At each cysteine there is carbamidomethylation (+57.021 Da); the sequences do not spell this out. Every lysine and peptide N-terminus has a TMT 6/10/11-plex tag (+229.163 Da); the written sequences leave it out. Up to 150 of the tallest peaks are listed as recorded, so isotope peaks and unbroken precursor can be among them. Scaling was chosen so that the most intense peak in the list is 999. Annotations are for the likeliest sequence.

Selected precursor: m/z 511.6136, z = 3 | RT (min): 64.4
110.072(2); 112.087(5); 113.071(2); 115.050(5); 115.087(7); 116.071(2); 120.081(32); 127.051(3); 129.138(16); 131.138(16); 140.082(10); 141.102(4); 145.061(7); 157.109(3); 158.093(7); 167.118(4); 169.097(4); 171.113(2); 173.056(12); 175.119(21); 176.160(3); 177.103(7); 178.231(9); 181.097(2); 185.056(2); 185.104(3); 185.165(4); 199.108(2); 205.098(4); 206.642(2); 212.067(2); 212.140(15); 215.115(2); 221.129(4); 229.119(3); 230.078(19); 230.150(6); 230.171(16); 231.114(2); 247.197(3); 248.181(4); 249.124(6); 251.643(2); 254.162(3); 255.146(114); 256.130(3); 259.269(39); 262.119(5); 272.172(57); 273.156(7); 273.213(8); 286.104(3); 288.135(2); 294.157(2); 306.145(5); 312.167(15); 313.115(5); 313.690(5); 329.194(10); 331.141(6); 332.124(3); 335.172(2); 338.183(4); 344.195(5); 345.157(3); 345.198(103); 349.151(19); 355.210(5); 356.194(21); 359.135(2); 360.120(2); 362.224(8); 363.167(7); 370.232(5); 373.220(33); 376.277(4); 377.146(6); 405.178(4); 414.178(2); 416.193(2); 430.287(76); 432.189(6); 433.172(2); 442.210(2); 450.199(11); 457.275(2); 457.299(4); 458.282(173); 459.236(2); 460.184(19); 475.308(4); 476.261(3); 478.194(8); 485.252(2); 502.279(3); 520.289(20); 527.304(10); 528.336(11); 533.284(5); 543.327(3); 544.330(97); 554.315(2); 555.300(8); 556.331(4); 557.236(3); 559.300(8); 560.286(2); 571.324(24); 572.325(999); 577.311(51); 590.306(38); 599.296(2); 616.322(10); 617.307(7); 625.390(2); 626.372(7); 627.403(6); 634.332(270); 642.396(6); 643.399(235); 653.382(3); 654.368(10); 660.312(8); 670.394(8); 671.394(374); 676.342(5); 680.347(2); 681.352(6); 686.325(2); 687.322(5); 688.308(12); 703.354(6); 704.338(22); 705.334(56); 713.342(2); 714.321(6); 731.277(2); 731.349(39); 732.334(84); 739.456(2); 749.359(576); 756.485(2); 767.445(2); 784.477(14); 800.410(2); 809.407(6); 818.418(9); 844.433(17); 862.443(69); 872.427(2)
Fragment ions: 175.119: y1, 272.172: y2, 373.220: y3, 520.289: y4, 577.311: y5, 634.332: y6, 749.359: y7, 862.443: y8, 345.198: b1, 458.282: b2, 572.325: b3, 671.394: b4, 784.477: b5, 157.109: y1-18, 158.093: y1-17, 254.162: y2-18, 255.146: y2-17, 355.210: y3-18, 356.194: y3-17, 502.279: y4-18, 251.643: y4-18^2, 559.300: y5-18, 560.286: y5-17, 616.322: y6-18, 617.307: y6-17, 731.349: y7-18, 732.334: y7-17, 844.433: y8-18, 554.315: b3-18, 555.300: b3-17, 653.382: b4-18, 654.368: b4-17, 767.445: b5-17, 430.287: a2, 544.330: a3, 643.399: a4, 756.485: a5, 115.050: internal-GG, 145.061: internal-N[Deamidated]G-28, 171.113: internal-TP-28, 173.056: internal-N[Deamidated]G, 177.103: internal-GF-28, 181.097: internal-TP-18, 199.108: internal-TP, 205.098: internal-GF, 221.129: internal-FT-28, 229.119: internal-IN[Deamidated], 230.078: internal-N[Deamidated]GG, 231.114: internal-FT-18, 249.124: internal-FT, 262.119: internal-GGF, 288.135: internal-GFT-18, 306.145: internal-GFT, 363.167: internal-GGFT, 377.146: internal-N[Deamidated]GGF, 112.087: imm R-17, 120.081: imm F, 230.171: cleaved tag, 129.138: reporter ion, 131.138: reporter ion
Ranking:
  DINVIN[Deamidated]GGFTPR | 40%
  something unlisted | 60%

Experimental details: Sample from Bacillus subtilis PY79. Sample details: strain: PY79; material: mature spores; extract: high pH reversed-phase peptide fraction; fraction: 3. The digesting enzyme was trypsin. Tandem mass spectra were obtained on Orbitrap Fusion.